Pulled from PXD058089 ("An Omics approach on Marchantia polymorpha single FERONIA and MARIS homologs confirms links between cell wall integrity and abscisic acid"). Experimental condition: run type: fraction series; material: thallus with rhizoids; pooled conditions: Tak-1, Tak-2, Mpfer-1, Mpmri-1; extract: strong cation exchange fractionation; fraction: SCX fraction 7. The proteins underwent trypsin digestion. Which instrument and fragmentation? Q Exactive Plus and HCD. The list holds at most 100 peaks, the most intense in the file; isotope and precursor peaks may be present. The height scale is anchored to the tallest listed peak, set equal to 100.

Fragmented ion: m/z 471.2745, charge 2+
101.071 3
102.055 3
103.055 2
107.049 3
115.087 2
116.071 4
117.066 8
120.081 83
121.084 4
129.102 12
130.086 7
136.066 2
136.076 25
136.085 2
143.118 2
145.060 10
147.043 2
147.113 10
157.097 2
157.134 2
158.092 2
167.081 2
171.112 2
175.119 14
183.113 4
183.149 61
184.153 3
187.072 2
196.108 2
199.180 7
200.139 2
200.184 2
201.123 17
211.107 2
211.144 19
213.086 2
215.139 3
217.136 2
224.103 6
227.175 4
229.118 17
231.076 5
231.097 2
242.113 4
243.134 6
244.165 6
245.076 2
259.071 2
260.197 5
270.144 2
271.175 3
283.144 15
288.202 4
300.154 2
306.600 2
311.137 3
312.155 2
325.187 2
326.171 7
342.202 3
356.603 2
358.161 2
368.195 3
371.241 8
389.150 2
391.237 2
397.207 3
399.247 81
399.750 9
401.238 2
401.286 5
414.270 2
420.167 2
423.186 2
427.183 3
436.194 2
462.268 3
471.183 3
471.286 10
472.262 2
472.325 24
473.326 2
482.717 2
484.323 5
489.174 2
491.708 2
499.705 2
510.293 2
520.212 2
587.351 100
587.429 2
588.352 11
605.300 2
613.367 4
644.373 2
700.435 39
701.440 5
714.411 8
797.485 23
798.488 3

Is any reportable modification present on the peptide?
No modification to report.

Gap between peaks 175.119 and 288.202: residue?
It works out to 113.083, which fits leucine or isoleucine (L/I) (residue mass 113.084).

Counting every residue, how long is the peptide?
Residues: 9.

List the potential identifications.
GSPIDALIR
Confidence in the match: 99%

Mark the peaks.
m/z 117.066: a2
m/z 145.060: b2
m/z 158.092: y1-NH3
m/z 175.119: y1
m/z 183.149: PI-CO internal
m/z 184.153: PI-CO internal 13C
m/z 187.072: DA internal
m/z 199.180: LI-CO internal
m/z 200.184: LI-CO internal 13C
m/z 201.123: ID-CO internal
m/z 211.144: PI internal
m/z 224.103: b3-H2O
m/z 227.175: LI internal
m/z 229.118: ID internal
m/z 242.113: b3
m/z 271.175: y2-NH3
m/z 288.202: y2
m/z 300.154: IDA internal
m/z 326.171: PID internal
m/z 397.207: PIDA internal
m/z 399.247: y7++
m/z 399.750: y7++ 13C
m/z 401.286: y3
m/z 462.268: parent-H2O++
m/z 510.293: PIDAL internal
m/z 587.351: y5
m/z 588.352: y5 13C
m/z 700.435: y6
m/z 701.440: y6 13C
m/z 797.485: y7
m/z 798.488: y7 13C